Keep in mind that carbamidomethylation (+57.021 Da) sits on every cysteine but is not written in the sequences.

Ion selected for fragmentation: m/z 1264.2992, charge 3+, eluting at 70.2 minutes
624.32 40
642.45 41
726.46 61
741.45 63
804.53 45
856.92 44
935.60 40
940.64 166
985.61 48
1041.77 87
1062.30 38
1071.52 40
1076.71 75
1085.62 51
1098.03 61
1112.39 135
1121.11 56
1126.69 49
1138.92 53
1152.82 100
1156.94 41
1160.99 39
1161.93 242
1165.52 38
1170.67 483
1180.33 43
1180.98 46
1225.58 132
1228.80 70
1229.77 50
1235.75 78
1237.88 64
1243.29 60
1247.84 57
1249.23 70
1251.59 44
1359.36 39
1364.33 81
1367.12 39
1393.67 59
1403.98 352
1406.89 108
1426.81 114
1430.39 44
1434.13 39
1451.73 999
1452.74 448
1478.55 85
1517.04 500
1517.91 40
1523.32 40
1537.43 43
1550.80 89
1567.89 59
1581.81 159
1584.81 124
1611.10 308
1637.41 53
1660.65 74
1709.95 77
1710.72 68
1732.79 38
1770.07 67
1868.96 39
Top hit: EAATVVSTPEPPKPPPQEQWAVPVDVTSPVGDFYR
Estimated probability: 90%
Modifications: none
Theoretical neutral mass: 3789.8890 Da
Mass error: -3.5 ppm
Cleavages seen: 9 of 34
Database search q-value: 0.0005
Neutral mass: 3789.876 Da
Order taken from the database: E1-V5, S7-T8, P9-E10, P11-W20, P23-V26, S28-R35
Ions assigned: {"940.64": "y8", "1041.77": "y9", "1451.73": "y13", "726.46": "y13++", "1550.80": "y14", "1403.98": "y25++", "1517.04": "y27++", "1611.10": "y29++", "1660.65": "y30++", "985.61": "b10", "1085.62": "b20++", "1121.11": "b21++", "1170.67": "b22++", "741.45": "b8-H2O", "1581.81": "b16-NH3", "1112.39": "b21-H2O++", "1161.93": "b22-H2O++", "1452.74": "y13 isotope"}

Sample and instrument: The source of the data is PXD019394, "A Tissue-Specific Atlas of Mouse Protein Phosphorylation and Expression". Derived from Mus musculus. Sample details: run type: fraction series; material: brain; extract: whole proteome, in-gel tryptic digest; fraction: 4. The digest was prepared with trypsin. Precursors were fragmented using CID; instrument: LTQ Orbitrap. Low-resolution MS/MS; allow 0.5 m/z on fragment masses.